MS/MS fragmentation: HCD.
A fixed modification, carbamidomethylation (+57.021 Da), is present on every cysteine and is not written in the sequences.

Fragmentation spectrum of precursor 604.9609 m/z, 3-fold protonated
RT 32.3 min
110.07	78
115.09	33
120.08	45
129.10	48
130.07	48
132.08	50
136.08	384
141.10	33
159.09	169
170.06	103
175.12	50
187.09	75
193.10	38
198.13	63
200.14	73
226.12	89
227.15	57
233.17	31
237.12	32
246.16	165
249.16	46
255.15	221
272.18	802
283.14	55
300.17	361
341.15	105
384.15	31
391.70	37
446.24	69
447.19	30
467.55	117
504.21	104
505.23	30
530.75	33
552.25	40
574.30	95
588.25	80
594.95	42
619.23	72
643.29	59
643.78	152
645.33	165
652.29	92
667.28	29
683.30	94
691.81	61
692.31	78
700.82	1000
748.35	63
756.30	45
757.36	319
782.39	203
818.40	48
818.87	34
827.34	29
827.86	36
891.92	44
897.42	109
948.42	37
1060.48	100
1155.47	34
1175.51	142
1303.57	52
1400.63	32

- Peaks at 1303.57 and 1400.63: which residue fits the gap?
  The gap is 97.06, which matches proline (P), residue mass 97.05.

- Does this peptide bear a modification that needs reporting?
  None to report.

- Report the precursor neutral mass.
  1811.861 Da, i.e. (m/z − 1.00728) × 3.

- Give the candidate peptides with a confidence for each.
  WILPQDYDHAQAEAR
Confidence in the match: secure

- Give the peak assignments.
  175.12 [y1], 246.16 [y2], 446.24 [y4], 574.30 [y5], 645.33 [y6], 782.39 [y7], 391.70 [y7^2], 897.42 [y8], 1060.48 [y9], 530.75 [y9^2], 1175.51 [y10], 1303.57 [y11], 652.29 [y11^2], 1400.63 [y12], 700.82 [y12^2], 467.55 [y12^3], 757.36 [y13^2], 300.17 [b2], 643.29 [y11-H2O^2], 643.78 [y11-NH3^2], 691.81 [y12-H2O^2], 692.31 [y12-NH3^2], 748.35 [y13-H2O^2], 272.18 [a2], 226.12 [internal-PQ], 341.15 [internal-PQD], 504.21 [internal-PQDY], 619.23 [internal-PQDYD], 756.30 [internal-PQDYDH], 110.07 [Imm-H], 136.08 [Imm-Y], 159.09 [Imm-W]